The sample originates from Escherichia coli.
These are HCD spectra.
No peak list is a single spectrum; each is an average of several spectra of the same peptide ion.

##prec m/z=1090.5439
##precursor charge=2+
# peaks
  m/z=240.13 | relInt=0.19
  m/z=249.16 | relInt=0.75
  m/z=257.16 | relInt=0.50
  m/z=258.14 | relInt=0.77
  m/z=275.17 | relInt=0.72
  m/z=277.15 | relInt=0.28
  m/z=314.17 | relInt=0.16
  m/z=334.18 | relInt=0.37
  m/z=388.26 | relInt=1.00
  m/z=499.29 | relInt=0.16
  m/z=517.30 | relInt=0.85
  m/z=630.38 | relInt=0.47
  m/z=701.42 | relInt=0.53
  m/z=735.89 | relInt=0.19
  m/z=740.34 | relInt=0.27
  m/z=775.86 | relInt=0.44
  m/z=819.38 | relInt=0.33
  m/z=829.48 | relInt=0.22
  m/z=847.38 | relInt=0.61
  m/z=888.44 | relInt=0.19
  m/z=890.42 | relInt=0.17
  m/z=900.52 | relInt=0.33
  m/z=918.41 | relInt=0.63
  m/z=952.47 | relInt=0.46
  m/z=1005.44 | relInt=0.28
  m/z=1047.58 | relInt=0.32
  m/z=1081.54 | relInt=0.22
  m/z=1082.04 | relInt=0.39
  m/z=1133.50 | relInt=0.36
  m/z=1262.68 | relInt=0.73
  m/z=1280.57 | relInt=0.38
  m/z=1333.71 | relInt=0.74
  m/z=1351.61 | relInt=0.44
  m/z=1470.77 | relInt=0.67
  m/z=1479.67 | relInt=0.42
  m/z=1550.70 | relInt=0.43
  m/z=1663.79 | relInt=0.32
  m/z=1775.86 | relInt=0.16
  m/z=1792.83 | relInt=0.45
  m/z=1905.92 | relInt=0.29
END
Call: YIGASSMHASQFAQALELQK - 99%
Calculated mass: 2179.0732 Da | Intensity explained: 99% | Species: Escherichia coli
Fragment assignments:
y2: 275.17
y3: 388.26
y4: 517.30
y5: 630.38
y6: 701.42
y7: 829.48
y8: 900.52
y9: 1047.58
y11: 1262.68
y12: 1333.71
y13: 1470.77
y13^2+: 735.89
y16: 1775.86
y16^2+: 888.44
y18^2+: 952.47
b2: 277.15
b3: 334.18
b8: 847.38
b9: 918.41
b10: 1005.44
b11: 1133.50
b12: 1280.57
b13: 1351.61
b14: 1479.67
b14^2+: 740.34
b15: 1550.70
b15^2+: 775.86
b16: 1663.79
b17: 1792.83
b18: 1905.92
y2-18: 257.16
y2-17: 258.14
y4-18: 499.29
a2: 249.16
a8: 819.38
a9: 890.42
prec-18^2+: 1081.54
prec-17^2+: 1082.04
internal ALE: 314.17